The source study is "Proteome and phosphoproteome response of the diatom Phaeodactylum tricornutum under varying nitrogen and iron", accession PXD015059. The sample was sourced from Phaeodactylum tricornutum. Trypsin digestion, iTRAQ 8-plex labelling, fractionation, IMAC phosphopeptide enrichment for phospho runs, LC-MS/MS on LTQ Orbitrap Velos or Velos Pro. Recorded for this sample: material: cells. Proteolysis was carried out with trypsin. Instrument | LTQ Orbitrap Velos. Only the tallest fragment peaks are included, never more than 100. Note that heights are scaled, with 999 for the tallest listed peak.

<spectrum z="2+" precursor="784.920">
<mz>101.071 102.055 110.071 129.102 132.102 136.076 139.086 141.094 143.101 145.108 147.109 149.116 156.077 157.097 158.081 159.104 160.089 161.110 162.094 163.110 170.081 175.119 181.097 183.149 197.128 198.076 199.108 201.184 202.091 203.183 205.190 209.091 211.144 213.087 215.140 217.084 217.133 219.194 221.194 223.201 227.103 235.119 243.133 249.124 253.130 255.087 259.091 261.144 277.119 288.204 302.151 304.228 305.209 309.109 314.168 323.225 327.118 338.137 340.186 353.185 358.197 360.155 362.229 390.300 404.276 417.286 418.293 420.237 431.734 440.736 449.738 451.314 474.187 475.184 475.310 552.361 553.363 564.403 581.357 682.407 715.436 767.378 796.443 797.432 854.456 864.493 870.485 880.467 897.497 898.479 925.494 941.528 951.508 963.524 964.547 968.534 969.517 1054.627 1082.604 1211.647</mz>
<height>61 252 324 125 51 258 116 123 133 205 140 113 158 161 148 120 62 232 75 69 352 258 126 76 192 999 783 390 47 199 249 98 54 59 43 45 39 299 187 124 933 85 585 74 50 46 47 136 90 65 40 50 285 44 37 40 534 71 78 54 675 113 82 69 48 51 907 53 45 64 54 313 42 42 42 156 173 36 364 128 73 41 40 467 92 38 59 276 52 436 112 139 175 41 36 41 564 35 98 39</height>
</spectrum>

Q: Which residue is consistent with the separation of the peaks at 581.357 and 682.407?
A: Spacing 101.050 -> threonine (T), residue mass 101.048.

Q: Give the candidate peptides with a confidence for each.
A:
- [+304.2054]-LYTDTAIEPEL - 99%

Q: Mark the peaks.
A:
y1: 132.102
y2: 261.144
y3: 358.197
b1: 418.293
b2: 581.357
b3: 682.407
b4: 797.432
b5: 898.479
b6: 969.517
b7: 1082.604
b8: 1211.647
y2-H2O: 243.133
y3-H2O: 340.186
b5-H2O: 880.467
b6-H2O: 951.508
a1: 390.300
a2: 553.363
a5: 870.485
a6: 941.528
internal AIE: 314.168
immonium E: 102.055
immonium Y: 136.076

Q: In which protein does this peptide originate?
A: GH18 domain-containing protein (PTTT1_LOCUS52247, A0A8J9TG01), residues 334 to 344.

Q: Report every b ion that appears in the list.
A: b1, b2, b3, b4, b5, b6, b7 and b8.

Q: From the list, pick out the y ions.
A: y1, y2 and y3.

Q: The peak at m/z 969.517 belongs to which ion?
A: Identity of m/z 969.517: b6 - the first 6 residues (LYTDTA), charge 1+.